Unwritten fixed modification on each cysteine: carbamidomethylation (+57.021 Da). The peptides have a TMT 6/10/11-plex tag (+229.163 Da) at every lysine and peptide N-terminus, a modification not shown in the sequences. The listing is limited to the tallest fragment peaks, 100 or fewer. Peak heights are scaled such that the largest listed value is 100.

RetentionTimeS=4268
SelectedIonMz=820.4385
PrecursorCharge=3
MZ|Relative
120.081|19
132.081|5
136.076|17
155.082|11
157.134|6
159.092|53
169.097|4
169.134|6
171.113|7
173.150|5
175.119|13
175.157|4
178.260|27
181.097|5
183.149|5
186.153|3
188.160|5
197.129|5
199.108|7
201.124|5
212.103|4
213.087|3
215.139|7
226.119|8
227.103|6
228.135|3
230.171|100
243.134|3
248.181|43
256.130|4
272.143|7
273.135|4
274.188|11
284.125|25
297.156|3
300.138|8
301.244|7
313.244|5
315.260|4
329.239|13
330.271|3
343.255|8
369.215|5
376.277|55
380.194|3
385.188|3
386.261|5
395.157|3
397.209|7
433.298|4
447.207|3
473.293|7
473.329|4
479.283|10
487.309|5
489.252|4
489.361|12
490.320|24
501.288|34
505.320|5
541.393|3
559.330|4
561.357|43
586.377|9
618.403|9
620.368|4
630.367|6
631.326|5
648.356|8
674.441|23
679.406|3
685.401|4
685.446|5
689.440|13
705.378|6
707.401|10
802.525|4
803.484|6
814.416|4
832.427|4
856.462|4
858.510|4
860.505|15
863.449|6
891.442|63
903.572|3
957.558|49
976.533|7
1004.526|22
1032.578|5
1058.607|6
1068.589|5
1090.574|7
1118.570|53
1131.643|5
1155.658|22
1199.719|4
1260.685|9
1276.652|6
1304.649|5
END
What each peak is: 376.28 = y1 +K; 490.32 = y2 +N; 561.36 = y3 +A; 674.44 = y4 +I; 803.48 = y5 +E; 860.51 = y6 +G; 957.56 = y7 +P; 479.28 = y7^2; 1058.61 = y8 +T; 1155.66 = y9 +P; 329.24 = b1 +V; 386.26 = b2 +G; 501.29 = b3 +D; 648.36 = b4 +F; 705.38 = b5 +G; 891.44 = b7 +DA; 1004.53 = b8 +I; 1118.57 = b9 +N; 1304.65 = b10 +W; 301.24 = a1; 473.29 = a3; 863.45 = a7; 976.53 = a8; 1090.57 = a9; 1276.65 = a10; 155.08 = internal-PG; 171.11 = internal-PT-28; 181.10 = internal-PT-18; 199.11 = internal-PT; 215.14 = internal-EI-28; 228.14 = internal-IN; 243.13 = internal-EI; 256.13 = internal-TPG; 284.13 = internal-PGE; 385.19 = internal-WPT; 397.21 = internal-PGEI; 120.08 = imm. F; 159.09 = imm. W; 230.17 = whole tag
Match: VGDFGDAINWPTPGEIANK [99%]
Theoretical neutral mass: 2458.2898 Da; Share of listed intensity explained: 65%; Bonds covered: 17 of 18; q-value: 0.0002; Order not fixed by the main ion series: D6-A7

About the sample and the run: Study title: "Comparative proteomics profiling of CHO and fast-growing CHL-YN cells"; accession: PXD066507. The sample comes from Cricetulus griseus. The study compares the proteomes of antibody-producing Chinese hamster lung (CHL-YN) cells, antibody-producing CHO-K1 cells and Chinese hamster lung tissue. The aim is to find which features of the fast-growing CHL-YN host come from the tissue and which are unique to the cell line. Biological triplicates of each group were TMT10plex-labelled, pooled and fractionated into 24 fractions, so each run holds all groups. Experimental condition: tmt channels: CHO-K1-IgG cells, CHL-YN-IgG cells, lung tissue (triplicates); fraction: 12. enzyme=trypsin. Fragmentation was carried out by HCD, with Orbitrap Fusion Lumos as the instrument.